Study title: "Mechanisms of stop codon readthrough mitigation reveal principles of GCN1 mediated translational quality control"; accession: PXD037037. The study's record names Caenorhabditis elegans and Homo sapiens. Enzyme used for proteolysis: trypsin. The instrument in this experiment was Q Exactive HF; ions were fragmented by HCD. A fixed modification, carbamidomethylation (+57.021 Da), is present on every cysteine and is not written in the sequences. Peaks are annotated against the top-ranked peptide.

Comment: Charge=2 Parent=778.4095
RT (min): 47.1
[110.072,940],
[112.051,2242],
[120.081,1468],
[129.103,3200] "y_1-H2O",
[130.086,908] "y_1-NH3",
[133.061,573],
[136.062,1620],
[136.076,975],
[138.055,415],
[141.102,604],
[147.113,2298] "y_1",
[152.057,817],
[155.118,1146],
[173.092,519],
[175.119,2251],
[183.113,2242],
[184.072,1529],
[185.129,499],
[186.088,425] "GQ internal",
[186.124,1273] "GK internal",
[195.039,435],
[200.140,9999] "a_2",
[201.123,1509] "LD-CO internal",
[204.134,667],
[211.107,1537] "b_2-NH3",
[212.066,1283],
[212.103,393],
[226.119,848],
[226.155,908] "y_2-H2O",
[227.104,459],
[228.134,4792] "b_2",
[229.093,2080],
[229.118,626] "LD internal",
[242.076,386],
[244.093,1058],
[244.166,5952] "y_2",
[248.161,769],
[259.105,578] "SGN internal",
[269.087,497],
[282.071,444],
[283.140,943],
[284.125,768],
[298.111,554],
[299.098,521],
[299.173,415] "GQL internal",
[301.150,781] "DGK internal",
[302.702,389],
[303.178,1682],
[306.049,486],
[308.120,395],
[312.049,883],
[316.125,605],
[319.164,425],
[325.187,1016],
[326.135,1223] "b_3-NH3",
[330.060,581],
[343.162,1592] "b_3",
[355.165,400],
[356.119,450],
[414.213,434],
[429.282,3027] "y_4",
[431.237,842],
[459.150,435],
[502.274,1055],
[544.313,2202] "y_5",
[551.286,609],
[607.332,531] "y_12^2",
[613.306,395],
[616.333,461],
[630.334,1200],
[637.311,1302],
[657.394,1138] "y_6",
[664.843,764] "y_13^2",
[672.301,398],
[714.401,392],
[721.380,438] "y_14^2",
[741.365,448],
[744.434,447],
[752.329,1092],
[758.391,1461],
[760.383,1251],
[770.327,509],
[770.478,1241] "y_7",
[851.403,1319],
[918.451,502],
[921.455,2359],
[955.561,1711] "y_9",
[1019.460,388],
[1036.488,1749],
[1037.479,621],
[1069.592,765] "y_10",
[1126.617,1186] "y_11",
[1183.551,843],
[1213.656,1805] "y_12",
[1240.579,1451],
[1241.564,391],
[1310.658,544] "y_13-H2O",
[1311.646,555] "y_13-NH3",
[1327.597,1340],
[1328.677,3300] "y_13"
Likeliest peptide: NLDSGNGQLIDGKPK
Confidence: firm, 99%
Molecular formula: C65H110N20O24; Calculated mass: 1554.8002 Da; Precursor mass error: +2.7 ppm; Bond coverage: 12 of 14; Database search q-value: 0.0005; Source protein: Regulator of microtubule dynamics protein 1 (CELE_F33H2.6, O62216); Protein positions: 49-63; Protein's organism: Caenorhabditis elegans
Apparently also in the isolation window: NNSGFDYQQAQGAR/2 at m/z 778.35, with y_1 175.119, b_2 229.093, y_3 303.178, b_3 316.125, y_4 431.237, y_5 502.274, y_6 630.334, y_7 758.391, y_8 921.455, y_9 1036.488, y_10 1183.551, y_11 1240.579, y_12 1327.597